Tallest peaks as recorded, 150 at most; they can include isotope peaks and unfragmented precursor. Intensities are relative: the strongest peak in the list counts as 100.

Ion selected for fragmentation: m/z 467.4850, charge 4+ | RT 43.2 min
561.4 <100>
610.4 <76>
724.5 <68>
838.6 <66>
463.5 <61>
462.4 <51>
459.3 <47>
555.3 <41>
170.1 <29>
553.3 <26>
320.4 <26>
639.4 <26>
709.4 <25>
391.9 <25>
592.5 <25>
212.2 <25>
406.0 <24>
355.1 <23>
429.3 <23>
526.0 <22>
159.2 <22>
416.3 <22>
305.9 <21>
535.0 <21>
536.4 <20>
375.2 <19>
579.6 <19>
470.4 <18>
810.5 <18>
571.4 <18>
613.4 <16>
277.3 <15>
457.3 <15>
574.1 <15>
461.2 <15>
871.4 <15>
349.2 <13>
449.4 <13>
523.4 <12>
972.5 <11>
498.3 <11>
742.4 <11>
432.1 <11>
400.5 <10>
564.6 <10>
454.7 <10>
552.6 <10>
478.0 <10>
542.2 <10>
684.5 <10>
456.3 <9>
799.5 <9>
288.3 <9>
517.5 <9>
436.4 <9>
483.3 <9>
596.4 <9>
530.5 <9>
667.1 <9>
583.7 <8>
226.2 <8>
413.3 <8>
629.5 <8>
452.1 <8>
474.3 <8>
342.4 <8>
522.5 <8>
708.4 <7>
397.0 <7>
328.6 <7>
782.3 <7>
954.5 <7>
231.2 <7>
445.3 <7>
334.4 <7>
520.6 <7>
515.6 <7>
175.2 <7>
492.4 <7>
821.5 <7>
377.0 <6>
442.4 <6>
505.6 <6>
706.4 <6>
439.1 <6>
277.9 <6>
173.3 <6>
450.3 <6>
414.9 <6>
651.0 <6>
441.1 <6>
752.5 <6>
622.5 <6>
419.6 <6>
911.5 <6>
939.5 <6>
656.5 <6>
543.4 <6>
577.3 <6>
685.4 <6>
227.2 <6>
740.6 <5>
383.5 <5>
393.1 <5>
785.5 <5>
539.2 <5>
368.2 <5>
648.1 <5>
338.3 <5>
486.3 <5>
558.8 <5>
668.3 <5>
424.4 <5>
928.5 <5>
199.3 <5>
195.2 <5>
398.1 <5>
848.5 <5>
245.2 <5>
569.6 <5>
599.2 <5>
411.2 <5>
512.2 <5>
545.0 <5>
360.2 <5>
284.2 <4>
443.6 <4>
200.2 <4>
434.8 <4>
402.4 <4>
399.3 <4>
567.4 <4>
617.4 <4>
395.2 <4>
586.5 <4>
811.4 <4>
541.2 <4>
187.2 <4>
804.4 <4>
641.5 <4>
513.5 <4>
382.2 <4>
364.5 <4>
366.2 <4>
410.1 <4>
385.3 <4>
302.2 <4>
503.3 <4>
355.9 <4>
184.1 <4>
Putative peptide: WNRNLDEETVGHQLR [0.99]
Modifications: none
Precursor error: -1.3 ppm
Explained intensity: 29%
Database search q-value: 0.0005
Taxon: Pogona vitticeps
Order not shown by the fragments: N2-R3
Fragment ions:
| m/z | ion |
|---|---|
| 159.2 | W immonium |
| 175.2 | y1 |
| 288.3 | y2 |
| 305.9 | y5++ |
| 400.5 | b6++ |
| 406.0 | y7++ |
| 416.3 | y3 |
| 429.3 | a3 |
| 457.3 | b3 |
| 470.4 | y8++ |
| 535.0 | y9++ |
| 553.3 | y4 |
| 561.4 | y14+++ |
| 571.4 | b4 |
| 592.5 | y10++ |
| 610.4 | y5 |
| 629.5 | b10++ |
| 684.5 | b5 |
| 685.4 | b5 isotope |
| 709.4 | y6 |
| 799.5 | b6 |
| 810.5 | y7 |
| 811.4 | y7 isotope |
| 928.5 | b7 |
| 939.5 | y8 |

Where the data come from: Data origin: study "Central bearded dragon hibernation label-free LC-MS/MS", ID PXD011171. The biological source of the sample is Pogona vitticeps. The protease used was trypsin. Acquisition was done on Orbitrap Fusion Lumos. Expect fragment mass errors of up to 0.5 m/z.